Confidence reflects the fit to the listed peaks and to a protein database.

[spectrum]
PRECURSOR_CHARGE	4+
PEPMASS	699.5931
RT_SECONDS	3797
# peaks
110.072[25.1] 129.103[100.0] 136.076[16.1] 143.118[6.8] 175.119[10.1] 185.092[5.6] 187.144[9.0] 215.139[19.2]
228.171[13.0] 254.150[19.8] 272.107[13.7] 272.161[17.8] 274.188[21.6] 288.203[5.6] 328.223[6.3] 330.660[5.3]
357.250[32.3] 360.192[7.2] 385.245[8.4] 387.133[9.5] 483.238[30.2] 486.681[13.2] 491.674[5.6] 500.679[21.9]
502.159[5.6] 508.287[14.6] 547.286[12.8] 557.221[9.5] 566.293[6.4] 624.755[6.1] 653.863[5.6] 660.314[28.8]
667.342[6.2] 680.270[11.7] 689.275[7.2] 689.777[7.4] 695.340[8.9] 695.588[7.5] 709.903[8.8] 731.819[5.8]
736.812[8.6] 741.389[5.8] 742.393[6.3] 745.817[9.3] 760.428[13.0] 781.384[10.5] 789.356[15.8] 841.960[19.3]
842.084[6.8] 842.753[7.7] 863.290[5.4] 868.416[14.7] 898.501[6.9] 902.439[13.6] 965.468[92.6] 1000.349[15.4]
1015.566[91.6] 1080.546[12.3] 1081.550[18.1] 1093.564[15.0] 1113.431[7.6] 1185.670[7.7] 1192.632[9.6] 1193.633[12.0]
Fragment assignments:
  175.119 y1+
  274.188 y2+
  566.293 y4+
  667.342 y5+
  781.384 y6+
  868.416 y7+
  965.468 y8+
  483.238 y8++
  1093.564 y9+
  547.286 y9++
  1192.632 y10+
  709.903 y12++
  760.428 y13++
  841.960 y14++
  898.501 y15++
  842.084 y21+++
  272.107 b2+
  387.133 b3+
  502.159 b4+
  863.290 b7+
  1000.349 b8+
  500.679 b8++
  1113.431 b9+
  557.221 b9++
  689.275 b11++
  745.817 b12++
  491.674 b8-H2O++
  680.270 b11-H2O++
  736.812 b12-H2O++
  695.340 precursor-NH3++++
  185.092 PS internal
  187.144 TL-CO internal
  215.139 TL internal
  228.171 VK internal
  328.223 TLI internal
  110.072 immonium H
  136.076 immonium Y
  689.777 b11++ isotope
  695.588 precursor-NH3++++ isotope
  1193.633 y10+ isotope
Best candidate: C[Pyro-carbamidomethyl]KDDEMTHLYTLIVKPSNTYEVR
Confidence: 0.75
Other possibilities: anything else (0.25)

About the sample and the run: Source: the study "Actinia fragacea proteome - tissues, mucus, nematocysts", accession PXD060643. The sample was taken from Actinia fragacea. Conditions of this sample: extract: SDT buffer protein extract, trypsin digest. The peptides come from proteins digested with trypsin. Mass spectrometer: Q Exactive HF. Fragmentation method: HCD.